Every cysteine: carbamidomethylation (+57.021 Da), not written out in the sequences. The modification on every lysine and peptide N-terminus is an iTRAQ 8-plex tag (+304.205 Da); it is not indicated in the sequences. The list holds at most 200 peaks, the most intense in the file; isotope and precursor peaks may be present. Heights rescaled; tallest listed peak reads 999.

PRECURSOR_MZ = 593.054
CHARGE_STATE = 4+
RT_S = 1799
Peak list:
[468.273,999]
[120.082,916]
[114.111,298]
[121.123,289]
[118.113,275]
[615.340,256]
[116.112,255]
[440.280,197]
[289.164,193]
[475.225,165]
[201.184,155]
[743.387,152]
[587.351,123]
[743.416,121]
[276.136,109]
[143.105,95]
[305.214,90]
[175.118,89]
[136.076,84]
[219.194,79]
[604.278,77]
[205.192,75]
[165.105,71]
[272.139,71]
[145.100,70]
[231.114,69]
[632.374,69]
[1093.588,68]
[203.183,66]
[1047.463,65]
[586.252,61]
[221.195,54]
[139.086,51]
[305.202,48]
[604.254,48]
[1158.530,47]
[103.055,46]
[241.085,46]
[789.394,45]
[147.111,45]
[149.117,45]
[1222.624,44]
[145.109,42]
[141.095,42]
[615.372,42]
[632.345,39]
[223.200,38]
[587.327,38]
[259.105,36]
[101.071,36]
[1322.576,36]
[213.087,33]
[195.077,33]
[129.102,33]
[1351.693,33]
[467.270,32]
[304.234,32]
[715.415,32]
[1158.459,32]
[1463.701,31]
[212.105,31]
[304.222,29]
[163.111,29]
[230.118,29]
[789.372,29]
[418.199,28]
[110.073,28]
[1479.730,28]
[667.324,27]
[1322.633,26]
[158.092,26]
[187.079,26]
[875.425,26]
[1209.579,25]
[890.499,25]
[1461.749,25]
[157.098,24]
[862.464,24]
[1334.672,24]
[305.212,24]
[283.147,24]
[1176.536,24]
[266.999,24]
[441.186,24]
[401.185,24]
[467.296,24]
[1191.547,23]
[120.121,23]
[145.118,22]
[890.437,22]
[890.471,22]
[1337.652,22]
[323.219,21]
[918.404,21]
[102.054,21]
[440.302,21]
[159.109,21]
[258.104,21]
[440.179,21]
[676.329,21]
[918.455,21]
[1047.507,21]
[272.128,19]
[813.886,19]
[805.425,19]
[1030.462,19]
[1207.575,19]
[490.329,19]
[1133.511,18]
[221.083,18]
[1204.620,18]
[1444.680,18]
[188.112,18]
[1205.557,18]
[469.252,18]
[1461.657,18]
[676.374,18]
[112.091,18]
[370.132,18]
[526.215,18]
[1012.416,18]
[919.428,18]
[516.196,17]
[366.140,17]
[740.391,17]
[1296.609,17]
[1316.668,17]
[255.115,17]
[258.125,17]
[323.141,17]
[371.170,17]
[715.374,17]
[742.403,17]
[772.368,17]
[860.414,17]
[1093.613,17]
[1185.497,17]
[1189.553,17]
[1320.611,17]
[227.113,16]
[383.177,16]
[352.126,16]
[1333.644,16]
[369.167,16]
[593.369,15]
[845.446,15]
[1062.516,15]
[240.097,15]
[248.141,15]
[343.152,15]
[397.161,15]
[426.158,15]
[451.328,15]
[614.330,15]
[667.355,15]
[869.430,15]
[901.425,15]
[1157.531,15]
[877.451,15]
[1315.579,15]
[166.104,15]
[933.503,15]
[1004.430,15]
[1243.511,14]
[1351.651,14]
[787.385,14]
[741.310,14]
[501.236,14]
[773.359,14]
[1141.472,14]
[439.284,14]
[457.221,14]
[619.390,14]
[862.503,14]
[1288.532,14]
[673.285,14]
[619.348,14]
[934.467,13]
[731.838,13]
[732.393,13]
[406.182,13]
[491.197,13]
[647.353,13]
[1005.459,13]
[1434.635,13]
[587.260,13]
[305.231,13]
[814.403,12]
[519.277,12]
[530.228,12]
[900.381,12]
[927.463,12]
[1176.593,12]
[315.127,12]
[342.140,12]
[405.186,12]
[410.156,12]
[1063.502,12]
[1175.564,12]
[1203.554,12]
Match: YFQFQEEGKEGENR
Estimated probability: 0.99
Share of listed intensity explained: 46%
Cleavages seen: 13 of 13
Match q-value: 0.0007
Fragment matches:
m/z 175.118: y(1)
m/z 289.164: y(2)
m/z 418.199: y(3)
m/z 475.225: y(4)
m/z 604.278: y(5)
m/z 1093.588: y(7)
m/z 1222.624: y(8)
m/z 1351.693: y(9)
m/z 676.329: y(9) 2+
m/z 1479.730: y(10)
m/z 468.273: b(1)
m/z 615.340: b(2)
m/z 743.416: b(3)
m/z 890.471: b(4)
m/z 1333.644: b(8)
m/z 158.092: y(1)-NH3
m/z 272.139: y(2)-NH3
m/z 401.185: y(3)-NH3
m/z 457.221: y(4)-H2O
m/z 586.252: y(5)-H2O
m/z 1204.620: y(8)-H2O
m/z 1334.672: y(9)-NH3
m/z 667.324: y(9)-H2O 2+
m/z 1461.749: y(10)-H2O
m/z 869.430: y(12)-NH3 2+
m/z 440.280: a(1)
m/z 587.351: a(2)
m/z 715.415: a(3)
m/z 248.141: int FQ-CO
m/z 276.136: int FQ
m/z 490.329: int GK
m/z 101.071: imm. Q
m/z 102.054: imm. E
m/z 136.076: imm. Y
m/z 305.212: whole tag
m/z 114.111: tag reporter
m/z 116.112: tag reporter
m/z 118.113: tag reporter
m/z 120.121: tag reporter
m/z 121.123: tag reporter
m/z 587.260: y(5)-H2O iso1

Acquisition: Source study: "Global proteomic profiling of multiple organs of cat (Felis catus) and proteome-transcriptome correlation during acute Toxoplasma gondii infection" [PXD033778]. Origin (species): Felis catus. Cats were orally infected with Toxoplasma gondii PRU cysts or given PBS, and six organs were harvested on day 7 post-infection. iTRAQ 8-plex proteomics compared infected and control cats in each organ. Peptides were produced with trypsin as the protease. Instrument of acquisition: TripleTOF 5600.